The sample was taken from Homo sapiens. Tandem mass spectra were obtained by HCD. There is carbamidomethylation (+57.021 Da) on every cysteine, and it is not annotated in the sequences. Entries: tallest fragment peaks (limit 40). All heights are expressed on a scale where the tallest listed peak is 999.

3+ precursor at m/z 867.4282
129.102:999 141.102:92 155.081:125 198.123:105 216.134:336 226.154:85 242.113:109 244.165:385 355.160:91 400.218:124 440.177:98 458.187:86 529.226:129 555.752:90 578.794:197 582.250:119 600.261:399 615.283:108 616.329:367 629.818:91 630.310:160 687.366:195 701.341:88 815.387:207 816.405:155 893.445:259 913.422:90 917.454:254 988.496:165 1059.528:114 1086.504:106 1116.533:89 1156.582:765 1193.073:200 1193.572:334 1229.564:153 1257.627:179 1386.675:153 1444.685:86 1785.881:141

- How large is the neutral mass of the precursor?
  It is 2599.263 Da, since (m/z − 1.00728) × 3 gives that value.

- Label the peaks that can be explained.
  244.165	y2 +PK
616.329	y6
687.366	y7 +A
816.405	y8 +E
917.454	y9 +T
988.496	y10 +A
1059.528	y11 +A
1156.582	y12 +P
578.794	y12(2+)
1257.627	y13 +T
1386.675	y14 +E
1785.881	y18
893.445	y18(2+)
1193.073	y25(2+)
216.134	b2 +SK
815.387	b9
1086.504	b12 +PSS
1444.685	b15 +KET
129.102	y1-H2O
226.154	y2-H2O
198.123	b2-H2O
155.081	internal PG
242.113	internal PGS
400.218	internal PSSK
458.187	internal PGSSE
529.226	internal PGSSEA
630.310	internal PSSKET
1193.572	y25(2+) iso1

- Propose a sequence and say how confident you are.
  SKPGSSEAAPSSKETPAATEAPSSTPK - very high

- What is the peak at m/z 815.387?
  m/z 815.387 corresponds to b9, i.e. the first 9 residues (SKPGSSEAA), charge 1+.